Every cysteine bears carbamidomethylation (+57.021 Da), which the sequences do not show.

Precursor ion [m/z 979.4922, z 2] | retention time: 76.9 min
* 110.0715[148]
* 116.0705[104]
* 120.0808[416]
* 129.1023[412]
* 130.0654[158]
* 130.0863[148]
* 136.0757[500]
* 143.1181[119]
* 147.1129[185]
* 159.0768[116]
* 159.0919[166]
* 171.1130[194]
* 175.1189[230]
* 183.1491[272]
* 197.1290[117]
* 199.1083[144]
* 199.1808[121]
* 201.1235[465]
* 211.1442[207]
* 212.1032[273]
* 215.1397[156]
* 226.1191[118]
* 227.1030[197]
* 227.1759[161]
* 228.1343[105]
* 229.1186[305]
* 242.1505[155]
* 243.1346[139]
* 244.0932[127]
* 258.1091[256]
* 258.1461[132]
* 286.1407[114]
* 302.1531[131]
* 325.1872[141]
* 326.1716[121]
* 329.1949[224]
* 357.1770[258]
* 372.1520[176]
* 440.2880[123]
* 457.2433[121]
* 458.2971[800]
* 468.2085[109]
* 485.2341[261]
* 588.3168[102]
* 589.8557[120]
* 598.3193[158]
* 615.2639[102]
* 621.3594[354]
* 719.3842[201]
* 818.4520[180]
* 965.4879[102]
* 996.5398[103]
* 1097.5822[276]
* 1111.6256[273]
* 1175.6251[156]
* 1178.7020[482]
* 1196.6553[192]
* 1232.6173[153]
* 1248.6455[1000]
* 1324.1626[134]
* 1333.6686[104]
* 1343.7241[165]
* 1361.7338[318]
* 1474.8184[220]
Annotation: 147.11 y1, 458.30 y4, 621.36 y5, 996.54 y8, 1097.58 y9, 1196.66 y10, 1343.72 y11, 229.12 b2, 357.18 b3, 615.26 b5, 129.10 y1-H2O, 130.09 y1-NH3, 440.29 y4-H2O, 468.21 b4-H2O, 201.12 a2, 120.08 immonium F, 136.08 immonium Y
Likeliest peptide: DLQEEFVTDFIYPTLK, 99%
PTMs: none
Formula: C92H136N18O29
Calculated monoisotopic mass: 1956.9721 Da
Share of listed intensity explained: 36%
Backbone bonds with an ion: 9 of 15
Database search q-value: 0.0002
Observed mass: 1956.970 Da

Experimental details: The digestion used trypsin. Instrument used: Orbitrap Exploris 480. Fragmentation used: HCD.